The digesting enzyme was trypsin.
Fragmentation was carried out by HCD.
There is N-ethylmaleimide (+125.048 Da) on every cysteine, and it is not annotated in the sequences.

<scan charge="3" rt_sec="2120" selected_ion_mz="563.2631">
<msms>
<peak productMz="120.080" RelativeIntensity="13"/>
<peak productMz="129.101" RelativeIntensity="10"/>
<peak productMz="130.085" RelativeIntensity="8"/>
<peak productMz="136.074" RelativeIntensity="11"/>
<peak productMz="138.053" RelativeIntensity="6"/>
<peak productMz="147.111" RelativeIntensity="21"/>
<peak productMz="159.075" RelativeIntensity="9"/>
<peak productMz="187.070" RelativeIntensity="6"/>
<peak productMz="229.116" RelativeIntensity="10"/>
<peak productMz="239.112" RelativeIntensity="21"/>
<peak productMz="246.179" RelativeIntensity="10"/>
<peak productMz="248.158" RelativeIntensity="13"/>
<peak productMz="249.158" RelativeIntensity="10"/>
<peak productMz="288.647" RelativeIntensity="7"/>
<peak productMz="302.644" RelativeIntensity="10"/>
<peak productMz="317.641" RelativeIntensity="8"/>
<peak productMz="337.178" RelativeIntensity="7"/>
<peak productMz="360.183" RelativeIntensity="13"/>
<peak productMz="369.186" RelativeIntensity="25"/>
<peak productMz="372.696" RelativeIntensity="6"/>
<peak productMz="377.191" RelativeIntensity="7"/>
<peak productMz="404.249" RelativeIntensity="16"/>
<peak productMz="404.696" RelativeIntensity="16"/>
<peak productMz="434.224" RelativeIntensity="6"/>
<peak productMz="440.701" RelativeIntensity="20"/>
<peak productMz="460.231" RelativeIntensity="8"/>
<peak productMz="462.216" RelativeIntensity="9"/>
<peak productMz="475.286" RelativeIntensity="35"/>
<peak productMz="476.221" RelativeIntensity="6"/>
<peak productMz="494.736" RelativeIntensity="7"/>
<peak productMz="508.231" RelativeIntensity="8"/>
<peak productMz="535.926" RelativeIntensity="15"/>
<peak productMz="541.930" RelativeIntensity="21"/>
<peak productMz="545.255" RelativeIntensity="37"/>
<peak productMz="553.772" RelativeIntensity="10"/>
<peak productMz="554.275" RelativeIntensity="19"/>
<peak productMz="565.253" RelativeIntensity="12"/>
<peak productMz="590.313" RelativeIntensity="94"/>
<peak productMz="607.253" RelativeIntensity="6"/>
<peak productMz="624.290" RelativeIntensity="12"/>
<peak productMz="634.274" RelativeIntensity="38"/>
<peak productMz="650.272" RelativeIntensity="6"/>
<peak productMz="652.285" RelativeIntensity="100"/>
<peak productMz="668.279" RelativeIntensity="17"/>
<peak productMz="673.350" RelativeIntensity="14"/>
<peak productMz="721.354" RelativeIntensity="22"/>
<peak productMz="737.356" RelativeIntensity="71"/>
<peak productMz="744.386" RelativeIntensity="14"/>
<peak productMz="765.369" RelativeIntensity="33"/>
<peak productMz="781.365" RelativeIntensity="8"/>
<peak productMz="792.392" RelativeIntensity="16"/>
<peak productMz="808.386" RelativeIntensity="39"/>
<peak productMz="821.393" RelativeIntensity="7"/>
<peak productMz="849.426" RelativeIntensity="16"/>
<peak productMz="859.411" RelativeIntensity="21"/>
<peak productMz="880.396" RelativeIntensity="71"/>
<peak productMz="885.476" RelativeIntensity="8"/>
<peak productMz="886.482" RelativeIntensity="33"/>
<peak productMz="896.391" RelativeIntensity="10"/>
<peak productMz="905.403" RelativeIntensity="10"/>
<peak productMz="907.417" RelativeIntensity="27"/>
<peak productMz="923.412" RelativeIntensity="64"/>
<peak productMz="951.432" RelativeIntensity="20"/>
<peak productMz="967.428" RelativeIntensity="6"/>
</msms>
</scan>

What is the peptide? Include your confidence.
YRGMGSIDAM(ox)DAGTVK - secure, 99%

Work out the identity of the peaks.
mz,ion
652.285,b6
590.313,y6
880.396,b8
923.412,y9
808.386,y8
634.274,b6-H2O
475.286,y5
765.369,b7
859.411,y9-CH4SO
147.111,y1
541.930,prec-CH4SO+++
440.701,b8++
951.432,b9
404.696,y8++
404.249,y4
744.386,y8-CH4SO
673.350,y7-CH4SO
565.253,b5
624.290,a6
136.074,immonium Y
246.179,y2
129.101,y1-H2O
229.116,internal-ID
905.403,y9-H2O
159.075,internal-GT
317.641,b6-H2O++
508.231,b4
130.085,y1-NH3
377.191,b3
372.696,y8-CH4SO++
607.253,b11++
187.070,internal-DA
476.221,b9++

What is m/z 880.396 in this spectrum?
m/z 880.396, ion b8, the first 8 residues (YRGMGSID), charge 1+.

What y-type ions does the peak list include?
y1, y2, y4, y5, y6, y8 and y9.